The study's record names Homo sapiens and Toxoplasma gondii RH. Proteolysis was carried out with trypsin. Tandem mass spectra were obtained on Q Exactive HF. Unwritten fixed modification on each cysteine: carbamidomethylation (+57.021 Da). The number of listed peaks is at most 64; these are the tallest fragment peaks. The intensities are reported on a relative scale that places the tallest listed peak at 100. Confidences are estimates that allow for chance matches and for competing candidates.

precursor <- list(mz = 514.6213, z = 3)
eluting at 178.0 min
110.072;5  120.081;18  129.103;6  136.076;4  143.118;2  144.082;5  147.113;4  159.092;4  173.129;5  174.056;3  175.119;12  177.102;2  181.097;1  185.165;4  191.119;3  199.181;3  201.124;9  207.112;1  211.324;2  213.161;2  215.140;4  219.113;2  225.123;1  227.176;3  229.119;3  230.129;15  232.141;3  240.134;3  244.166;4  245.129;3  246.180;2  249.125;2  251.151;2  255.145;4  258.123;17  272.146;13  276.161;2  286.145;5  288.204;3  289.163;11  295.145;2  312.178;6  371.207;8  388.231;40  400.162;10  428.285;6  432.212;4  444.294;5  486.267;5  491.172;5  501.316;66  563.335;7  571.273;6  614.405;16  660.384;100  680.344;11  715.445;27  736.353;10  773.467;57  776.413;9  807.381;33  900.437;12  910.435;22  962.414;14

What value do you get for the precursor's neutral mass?
1540.842 Da, the result of (m/z minus 1.00728) times 3.

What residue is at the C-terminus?
Arginine, i.e. R.

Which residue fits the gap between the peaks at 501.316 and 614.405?
The gap comes to 113.089. The residue that fits is leucine or isoleucine (L/I), residue mass 113.084.

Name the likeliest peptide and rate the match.
EKHGDIFTILVGGR
Match confidence: firm

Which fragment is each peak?
110.072 is Imm-H, 120.081 is Imm-F, 175.119 is y1, 232.141 is y2, 240.134 is b2-H2O, 289.163 is y3, 371.207 is y4-NH3, 388.231 is y4, 501.316 is y5, 614.405 is y6, 680.344 is b6, 715.445 is y7

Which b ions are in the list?
b6.

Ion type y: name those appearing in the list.
y1, y2, y3, y4, y5, y6 and y7.

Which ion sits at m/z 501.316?
For m/z 501.316, the assignment is y5: the last 5 residues (LVGGR), charge 1+.